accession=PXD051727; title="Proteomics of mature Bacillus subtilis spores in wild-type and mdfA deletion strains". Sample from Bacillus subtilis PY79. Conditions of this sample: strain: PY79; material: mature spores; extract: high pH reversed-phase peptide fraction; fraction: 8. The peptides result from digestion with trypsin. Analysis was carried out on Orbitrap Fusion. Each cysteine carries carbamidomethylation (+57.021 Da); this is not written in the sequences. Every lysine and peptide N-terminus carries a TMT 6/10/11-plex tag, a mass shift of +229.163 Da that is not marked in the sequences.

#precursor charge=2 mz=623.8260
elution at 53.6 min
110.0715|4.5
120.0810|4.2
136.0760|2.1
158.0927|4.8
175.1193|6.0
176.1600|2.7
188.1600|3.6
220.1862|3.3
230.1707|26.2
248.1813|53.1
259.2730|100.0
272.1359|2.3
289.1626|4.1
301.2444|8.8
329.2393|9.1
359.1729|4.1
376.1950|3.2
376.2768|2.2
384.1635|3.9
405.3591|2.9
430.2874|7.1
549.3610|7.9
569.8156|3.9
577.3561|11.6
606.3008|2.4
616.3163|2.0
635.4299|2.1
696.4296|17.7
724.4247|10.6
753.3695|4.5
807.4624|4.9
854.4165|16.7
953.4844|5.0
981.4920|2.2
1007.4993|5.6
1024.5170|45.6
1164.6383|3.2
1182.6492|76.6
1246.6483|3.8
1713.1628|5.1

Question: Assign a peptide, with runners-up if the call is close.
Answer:
1) VTFFM[+15.9949]SGGR, near certain

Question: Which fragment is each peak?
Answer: 120.08 imm F; 158.09 y1-NH3; 175.12 y1; 230.17 whole tag; 272.14 y3-NH3; 289.16 y3; 301.24 a1; 329.24 b1; 376.20 y4; 430.29 b2; 549.36 a3; 577.36 b3; 606.30 y6-CH4SO; 696.43 a4; 724.42 b4; 753.37 y7-CH4SO; 807.46 b5-CH4SO; 854.42 y8-CH4SO; 1246.65 precursor

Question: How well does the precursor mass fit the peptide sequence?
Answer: Calculated m/z: 623.8262; error: -0.3 ppm.

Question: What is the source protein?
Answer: 2,3-bisphosphoglycerate-independent phosphoglycerate mutase (gpmI, P39773), residues 340 to 348.

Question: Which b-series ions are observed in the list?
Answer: b1, b2, b3 and b4.

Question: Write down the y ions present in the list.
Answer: y1, y3 and y4.